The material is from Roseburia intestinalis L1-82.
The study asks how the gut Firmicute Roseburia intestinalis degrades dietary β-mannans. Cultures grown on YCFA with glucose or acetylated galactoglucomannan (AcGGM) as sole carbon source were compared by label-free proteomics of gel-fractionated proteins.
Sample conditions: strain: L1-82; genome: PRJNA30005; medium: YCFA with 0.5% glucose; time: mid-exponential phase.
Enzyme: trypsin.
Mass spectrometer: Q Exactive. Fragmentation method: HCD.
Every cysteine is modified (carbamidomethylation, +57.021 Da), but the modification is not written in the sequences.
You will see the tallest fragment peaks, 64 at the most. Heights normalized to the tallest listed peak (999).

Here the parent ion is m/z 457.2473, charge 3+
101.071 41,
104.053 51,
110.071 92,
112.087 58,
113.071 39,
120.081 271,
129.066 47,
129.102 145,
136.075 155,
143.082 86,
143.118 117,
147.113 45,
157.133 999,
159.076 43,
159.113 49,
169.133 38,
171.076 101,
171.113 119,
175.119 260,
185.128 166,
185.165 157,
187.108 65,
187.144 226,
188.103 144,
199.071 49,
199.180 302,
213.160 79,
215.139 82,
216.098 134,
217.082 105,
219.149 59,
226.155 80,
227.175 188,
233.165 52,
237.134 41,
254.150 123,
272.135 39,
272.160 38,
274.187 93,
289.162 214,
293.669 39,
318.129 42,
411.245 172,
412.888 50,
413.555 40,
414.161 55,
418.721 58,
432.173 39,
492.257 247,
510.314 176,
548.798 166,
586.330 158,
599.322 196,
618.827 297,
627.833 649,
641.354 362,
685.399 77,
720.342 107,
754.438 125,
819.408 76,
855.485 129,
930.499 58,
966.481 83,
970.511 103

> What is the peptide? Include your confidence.
AINTDTIMVHVR (99%)

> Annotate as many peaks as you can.
157.133 a2
641.354 y5
175.119 y1
510.314 y4
411.245 y3
185.128 b2
855.485 y7
754.438 y6
970.511 y8
274.187 y2
110.071 imm. H
112.087 imm. R-NH3
104.053 imm. M
318.129 int TDT
432.173 int NTDT

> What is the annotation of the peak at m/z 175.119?
m/z 175.119 is y1: the last residue (R), charge 1+.